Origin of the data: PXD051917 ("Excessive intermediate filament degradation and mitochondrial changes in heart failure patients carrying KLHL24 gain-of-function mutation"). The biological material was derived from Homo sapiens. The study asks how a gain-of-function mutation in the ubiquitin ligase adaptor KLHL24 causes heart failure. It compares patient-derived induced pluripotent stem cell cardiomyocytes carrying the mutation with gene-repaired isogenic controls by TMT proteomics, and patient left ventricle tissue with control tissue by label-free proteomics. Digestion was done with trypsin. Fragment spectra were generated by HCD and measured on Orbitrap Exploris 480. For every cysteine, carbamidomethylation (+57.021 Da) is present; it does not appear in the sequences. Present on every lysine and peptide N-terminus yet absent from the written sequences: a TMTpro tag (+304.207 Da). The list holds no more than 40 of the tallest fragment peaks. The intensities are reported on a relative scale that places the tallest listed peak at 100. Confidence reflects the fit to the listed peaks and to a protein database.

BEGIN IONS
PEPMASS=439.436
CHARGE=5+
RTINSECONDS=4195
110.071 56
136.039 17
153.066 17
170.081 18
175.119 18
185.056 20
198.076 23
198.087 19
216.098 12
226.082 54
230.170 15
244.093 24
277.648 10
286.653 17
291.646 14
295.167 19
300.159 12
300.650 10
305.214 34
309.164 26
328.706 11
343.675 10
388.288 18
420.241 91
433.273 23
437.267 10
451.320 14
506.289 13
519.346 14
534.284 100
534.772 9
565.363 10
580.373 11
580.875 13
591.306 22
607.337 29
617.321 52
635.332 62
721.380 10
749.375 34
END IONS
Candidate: GAVIEHVDHSGMRPLDR (0.90)
Calculated monoisotopic mass: 2192.1445 Da
Cleavages seen: 4 of 16
Source protein: Protein TANC1 (TANC1, Q9C0D5)
Species: Homo sapiens
Stretches of unproven order: G1-A2, V3-D8, H9-L15
Identified fragments: y1 (175.119), y9 2+ (534.772), b2 (433.273), b15 3+ (635.332), Imm-H (110.071), cleaved tag (305.214)